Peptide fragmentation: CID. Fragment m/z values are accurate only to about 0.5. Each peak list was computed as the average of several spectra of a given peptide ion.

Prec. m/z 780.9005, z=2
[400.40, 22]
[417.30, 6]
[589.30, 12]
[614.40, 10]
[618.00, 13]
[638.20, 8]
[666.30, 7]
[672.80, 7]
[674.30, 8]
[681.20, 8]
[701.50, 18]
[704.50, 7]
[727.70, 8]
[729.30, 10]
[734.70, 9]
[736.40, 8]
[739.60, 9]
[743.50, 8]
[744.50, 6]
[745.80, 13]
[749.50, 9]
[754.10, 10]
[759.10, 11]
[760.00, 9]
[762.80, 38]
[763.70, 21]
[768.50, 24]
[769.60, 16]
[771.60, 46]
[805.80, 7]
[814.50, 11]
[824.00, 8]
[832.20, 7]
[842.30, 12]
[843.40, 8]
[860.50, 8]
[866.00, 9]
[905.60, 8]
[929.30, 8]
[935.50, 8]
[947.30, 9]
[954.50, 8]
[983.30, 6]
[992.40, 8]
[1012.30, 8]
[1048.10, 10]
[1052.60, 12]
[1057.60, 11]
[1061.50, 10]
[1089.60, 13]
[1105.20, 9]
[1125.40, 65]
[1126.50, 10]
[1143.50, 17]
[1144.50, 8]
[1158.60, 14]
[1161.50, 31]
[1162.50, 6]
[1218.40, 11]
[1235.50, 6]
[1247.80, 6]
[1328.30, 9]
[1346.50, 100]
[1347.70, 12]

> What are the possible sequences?
EC[Carbamidomethyl]ITNELSTLGKPV - 0.99

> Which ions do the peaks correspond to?
y4 (400.40), y6 (614.40), b5 (618.00), y7 (701.50), b6-H2O (729.30), precursor-H2O++ (771.60), y8 (814.50), b7-H2O (842.30), b7-H2O M+1 (843.40), b7 (860.50), b8-H2O (929.30), b8 (947.30), y10 (1057.60), b10-H2O (1143.50), y11 (1158.60), b10 (1161.50), b10 M+1 (1162.50), b11 (1218.40), b12 (1346.50), b12 M+1 (1347.70)

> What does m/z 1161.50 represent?
mz=1161.50; ion=b10; description=the first 10 residues (ECITNELSTL), charge 1+

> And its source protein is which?
Uncharacterized protein C1778.05c (SPBC1778.05c, Q9Y7J2), residues 147 to 160.

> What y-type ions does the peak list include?
y4, y6, y7, y8, y10 and y11.

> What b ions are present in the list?
b5, b7, b8, b10, b11 and b12.